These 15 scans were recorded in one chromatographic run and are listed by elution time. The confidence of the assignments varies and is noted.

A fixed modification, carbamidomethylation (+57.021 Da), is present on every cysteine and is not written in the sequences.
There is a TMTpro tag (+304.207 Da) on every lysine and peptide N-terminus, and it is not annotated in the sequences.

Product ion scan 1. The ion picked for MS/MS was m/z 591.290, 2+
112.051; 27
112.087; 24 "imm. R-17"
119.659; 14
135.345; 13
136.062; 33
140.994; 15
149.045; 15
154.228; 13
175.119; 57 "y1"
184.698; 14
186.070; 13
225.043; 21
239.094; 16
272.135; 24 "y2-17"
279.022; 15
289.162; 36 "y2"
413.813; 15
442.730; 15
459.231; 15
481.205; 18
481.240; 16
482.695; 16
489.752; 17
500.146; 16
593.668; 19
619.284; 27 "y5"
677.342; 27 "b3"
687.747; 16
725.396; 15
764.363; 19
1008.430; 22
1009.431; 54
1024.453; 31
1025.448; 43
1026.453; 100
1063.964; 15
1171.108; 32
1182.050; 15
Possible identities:
1) EENSENR	probable, 85%

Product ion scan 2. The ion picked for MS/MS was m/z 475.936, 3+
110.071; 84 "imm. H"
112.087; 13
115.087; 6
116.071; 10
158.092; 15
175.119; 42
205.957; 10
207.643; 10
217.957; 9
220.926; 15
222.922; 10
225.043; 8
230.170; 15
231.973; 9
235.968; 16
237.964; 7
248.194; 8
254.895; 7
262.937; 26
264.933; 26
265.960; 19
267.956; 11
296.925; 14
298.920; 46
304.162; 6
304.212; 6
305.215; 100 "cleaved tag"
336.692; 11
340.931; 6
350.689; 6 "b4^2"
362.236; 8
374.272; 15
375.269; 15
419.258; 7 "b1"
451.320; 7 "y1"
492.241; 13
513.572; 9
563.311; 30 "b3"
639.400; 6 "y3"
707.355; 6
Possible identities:
1) NSGHSTSK	likely, 70%

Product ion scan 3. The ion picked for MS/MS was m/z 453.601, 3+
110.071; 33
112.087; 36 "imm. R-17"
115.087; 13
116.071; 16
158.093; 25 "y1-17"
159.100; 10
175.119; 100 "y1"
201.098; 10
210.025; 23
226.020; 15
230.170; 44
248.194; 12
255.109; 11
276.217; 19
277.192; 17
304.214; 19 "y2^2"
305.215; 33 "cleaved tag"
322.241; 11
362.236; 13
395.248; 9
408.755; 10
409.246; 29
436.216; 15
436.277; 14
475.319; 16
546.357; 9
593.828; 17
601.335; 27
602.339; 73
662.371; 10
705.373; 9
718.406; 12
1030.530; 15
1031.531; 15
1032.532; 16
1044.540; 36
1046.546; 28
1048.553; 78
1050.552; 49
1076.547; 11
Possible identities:
1) SGSSEKR	unlikely, 35%

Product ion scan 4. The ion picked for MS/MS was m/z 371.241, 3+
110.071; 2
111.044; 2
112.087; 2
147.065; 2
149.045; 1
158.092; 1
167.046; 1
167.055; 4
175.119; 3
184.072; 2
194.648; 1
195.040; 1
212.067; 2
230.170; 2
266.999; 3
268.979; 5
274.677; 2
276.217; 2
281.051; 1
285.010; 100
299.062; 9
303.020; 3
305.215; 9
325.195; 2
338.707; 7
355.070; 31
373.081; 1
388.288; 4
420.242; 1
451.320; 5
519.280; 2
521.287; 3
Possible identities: unidentified

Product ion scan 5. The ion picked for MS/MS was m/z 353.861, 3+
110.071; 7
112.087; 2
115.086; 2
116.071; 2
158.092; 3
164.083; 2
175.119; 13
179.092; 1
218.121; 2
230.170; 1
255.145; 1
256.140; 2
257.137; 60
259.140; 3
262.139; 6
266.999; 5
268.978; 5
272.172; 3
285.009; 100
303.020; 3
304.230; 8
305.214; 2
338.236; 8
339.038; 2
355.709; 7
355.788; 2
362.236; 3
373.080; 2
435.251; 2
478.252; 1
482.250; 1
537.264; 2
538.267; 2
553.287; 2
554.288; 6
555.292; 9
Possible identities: unknown

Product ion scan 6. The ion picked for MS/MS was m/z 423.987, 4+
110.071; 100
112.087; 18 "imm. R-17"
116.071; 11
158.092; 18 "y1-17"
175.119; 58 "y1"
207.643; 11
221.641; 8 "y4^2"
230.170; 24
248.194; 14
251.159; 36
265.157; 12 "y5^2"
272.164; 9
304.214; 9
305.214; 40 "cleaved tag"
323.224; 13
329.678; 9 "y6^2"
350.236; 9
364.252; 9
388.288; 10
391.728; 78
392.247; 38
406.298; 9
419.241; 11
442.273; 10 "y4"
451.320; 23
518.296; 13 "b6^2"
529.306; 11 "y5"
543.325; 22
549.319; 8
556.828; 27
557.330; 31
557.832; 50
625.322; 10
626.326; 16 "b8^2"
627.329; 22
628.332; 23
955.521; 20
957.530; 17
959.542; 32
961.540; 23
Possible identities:
1) ETRTRSESPAVR	possible, 60%

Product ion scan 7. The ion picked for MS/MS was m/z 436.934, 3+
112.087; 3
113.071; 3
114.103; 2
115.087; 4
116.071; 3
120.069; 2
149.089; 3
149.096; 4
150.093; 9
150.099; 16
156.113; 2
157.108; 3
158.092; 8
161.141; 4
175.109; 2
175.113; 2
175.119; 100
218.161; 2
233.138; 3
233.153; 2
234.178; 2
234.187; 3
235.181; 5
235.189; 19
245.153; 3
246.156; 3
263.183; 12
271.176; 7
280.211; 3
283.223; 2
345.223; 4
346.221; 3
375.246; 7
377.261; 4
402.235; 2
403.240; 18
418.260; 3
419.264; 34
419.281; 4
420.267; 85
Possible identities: none found

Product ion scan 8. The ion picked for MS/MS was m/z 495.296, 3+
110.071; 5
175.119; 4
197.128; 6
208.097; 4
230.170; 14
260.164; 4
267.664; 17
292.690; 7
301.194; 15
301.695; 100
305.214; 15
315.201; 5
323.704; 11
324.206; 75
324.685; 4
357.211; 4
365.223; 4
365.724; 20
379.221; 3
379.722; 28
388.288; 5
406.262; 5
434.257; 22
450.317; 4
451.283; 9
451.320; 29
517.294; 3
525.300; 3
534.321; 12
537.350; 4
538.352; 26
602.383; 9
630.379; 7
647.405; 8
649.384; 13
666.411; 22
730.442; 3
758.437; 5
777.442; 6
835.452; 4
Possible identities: unidentified

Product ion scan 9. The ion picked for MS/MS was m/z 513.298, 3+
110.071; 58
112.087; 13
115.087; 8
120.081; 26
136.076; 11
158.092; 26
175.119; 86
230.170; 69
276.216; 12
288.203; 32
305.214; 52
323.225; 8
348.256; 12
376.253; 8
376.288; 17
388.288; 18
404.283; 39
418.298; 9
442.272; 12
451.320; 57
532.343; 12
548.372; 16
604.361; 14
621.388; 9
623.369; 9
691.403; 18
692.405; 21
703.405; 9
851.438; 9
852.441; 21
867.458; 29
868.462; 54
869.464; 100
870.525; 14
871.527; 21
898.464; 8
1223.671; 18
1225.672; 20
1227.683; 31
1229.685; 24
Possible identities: none found

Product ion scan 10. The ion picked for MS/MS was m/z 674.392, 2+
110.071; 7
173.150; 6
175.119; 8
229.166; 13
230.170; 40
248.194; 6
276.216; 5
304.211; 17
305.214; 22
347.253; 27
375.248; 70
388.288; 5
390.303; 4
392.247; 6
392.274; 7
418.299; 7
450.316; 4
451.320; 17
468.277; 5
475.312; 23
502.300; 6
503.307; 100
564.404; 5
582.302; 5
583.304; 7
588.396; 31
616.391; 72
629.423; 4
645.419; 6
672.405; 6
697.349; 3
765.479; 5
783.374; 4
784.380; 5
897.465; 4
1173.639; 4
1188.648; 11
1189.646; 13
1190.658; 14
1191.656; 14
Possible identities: unassigned

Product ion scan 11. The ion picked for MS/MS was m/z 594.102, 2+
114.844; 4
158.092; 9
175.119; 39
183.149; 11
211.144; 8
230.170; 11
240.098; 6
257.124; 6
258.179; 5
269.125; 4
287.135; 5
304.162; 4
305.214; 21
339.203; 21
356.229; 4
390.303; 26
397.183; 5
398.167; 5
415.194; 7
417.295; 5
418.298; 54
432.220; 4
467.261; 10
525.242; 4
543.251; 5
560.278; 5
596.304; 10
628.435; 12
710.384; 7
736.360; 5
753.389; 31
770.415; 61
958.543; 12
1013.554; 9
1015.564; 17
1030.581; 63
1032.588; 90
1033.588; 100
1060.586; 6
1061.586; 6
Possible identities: unassigned

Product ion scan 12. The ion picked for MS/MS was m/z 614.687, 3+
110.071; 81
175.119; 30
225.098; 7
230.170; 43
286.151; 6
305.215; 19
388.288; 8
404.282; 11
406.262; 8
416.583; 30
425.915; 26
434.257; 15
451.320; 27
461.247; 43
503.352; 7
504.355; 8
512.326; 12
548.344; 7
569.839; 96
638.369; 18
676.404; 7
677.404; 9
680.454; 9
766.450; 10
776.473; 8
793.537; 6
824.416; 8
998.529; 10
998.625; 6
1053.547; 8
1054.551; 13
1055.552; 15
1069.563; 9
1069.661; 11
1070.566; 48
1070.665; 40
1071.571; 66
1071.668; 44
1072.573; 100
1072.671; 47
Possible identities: no reliable match

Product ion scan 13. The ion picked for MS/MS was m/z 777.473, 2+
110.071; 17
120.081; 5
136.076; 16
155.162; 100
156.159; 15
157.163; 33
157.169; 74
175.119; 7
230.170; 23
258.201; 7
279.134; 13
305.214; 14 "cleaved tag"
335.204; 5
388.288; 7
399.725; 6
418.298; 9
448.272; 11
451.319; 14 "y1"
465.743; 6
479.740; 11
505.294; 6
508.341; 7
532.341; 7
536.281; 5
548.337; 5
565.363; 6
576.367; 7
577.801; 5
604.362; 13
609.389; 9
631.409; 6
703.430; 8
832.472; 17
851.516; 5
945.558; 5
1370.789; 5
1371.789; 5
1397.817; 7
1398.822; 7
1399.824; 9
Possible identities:
1) QELELSVK	unlikely, 35%
2) EGLIDTAVK	unlikely, 10%
More than one peptide fits the precursor and some of the fragments.

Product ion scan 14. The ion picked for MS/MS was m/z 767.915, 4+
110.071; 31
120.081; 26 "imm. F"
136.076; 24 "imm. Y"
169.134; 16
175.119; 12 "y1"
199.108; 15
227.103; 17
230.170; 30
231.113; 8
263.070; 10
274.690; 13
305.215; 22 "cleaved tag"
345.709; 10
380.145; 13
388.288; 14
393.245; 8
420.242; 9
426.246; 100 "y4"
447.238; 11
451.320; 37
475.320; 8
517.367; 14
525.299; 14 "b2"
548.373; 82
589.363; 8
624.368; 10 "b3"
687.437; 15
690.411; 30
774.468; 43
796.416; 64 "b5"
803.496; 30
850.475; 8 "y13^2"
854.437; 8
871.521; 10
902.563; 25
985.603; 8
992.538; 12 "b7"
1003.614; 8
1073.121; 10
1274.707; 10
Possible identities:
1) YGVGDPVFTEPAIAKNPYDPPGR	probable, 90%
Likely also present: GINTLVTYDM[+15.9949]VPEPK (3+, m/z 767.76): y1 at 451.320 | b2 at 475.320 | y2 at 548.373 | b3 at 589.363 | b4 at 690.411 | y4 at 774.468 | b5 at 803.496 | b6 at 902.563 | b7 at 1003.614

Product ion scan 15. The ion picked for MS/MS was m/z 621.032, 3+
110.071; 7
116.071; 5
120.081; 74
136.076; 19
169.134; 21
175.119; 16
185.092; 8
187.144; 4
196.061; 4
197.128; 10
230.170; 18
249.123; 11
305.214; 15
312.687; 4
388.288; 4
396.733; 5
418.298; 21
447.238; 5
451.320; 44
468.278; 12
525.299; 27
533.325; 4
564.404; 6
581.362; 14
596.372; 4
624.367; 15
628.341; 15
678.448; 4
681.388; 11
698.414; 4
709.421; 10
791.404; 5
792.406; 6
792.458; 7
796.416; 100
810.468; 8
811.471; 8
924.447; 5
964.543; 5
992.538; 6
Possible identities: not identified

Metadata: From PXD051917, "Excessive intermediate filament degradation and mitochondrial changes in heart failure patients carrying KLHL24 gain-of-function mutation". The specimen is from Homo sapiens. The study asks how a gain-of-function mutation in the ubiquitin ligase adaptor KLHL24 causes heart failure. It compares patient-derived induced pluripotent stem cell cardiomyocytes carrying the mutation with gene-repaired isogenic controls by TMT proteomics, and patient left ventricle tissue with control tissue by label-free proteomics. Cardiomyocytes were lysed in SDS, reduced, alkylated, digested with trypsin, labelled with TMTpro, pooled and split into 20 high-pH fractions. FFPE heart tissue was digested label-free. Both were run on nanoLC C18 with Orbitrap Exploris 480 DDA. The protease used was trypsin. Precursors were fragmented using HCD; instrument: Orbitrap Exploris 480.